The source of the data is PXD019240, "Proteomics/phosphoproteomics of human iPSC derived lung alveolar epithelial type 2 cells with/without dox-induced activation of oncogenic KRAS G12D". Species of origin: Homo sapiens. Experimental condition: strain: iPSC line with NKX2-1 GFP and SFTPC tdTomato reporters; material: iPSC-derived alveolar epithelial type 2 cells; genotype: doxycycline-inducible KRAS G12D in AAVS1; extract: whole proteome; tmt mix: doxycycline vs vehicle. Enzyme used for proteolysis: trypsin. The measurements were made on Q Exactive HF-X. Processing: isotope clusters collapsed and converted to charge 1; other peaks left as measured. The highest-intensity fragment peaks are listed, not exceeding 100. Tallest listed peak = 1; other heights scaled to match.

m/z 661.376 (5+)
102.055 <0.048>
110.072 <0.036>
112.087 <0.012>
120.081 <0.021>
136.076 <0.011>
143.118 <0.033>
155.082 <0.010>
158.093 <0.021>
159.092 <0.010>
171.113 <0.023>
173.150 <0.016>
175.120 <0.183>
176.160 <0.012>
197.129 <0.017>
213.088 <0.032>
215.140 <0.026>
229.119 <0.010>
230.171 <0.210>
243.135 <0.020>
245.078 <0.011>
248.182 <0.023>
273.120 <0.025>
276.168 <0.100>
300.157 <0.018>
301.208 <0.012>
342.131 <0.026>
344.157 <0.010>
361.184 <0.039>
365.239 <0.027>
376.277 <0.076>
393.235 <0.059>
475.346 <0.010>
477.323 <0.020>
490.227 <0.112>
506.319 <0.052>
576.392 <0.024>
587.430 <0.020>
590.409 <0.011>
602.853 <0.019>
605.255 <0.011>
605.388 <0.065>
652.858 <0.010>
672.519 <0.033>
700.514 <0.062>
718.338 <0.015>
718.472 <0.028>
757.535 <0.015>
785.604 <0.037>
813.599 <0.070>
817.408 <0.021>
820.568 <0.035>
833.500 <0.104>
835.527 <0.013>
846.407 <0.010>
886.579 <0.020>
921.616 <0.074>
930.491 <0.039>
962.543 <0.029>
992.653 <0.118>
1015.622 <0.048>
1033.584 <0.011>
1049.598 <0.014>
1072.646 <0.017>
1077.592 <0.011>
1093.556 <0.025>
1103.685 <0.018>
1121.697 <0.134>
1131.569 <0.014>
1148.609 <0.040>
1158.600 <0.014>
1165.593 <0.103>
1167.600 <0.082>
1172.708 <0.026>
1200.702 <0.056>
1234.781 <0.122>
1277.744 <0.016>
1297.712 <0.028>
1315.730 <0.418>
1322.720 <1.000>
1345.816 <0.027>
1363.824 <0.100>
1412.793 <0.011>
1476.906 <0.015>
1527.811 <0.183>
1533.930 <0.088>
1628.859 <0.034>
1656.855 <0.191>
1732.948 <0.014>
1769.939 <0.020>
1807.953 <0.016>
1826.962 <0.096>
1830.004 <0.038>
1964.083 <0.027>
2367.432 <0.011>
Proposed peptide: [+229.1629]-AVK[+229.1629]EEGQDPDEIGIELEATSK[+229.1629]K[+229.1629]
ID confidence: high
Not ruled out: none
Matched intensity: 43% | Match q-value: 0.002 | Protein's organism: Homo sapiens | Neutral mass: 3301.844 Da | Stretches of unproven order: V2-K3, S20-K21
Assignments: immonium E = 102.06, intact tag = 230.17, internal EIG = 300.16, b_1 = 301.21, internal PDE = 342.13, y_1 = 376.28, b_3 = 757.54, y_3 = 820.57, b_4 = 886.58, y_4 = 921.62, y_5 = 992.65, b_5 = 1015.62, b_6 = 1072.65, y_6-H2O = 1103.69, y_6 = 1121.70, a_7 = 1172.71, b_7 = 1200.70, y_7 = 1234.78, b_8-H2O = 1297.71, b_8 = 1315.73, y_8-H2O = 1345.82, y_8 = 1363.82, b_9 = 1412.79, y_9 = 1476.91, b_10 = 1527.81, y_10 = 1533.93, a_11 = 1628.86, b_11 = 1656.86, b_12 = 1769.94, b_13 = 1826.96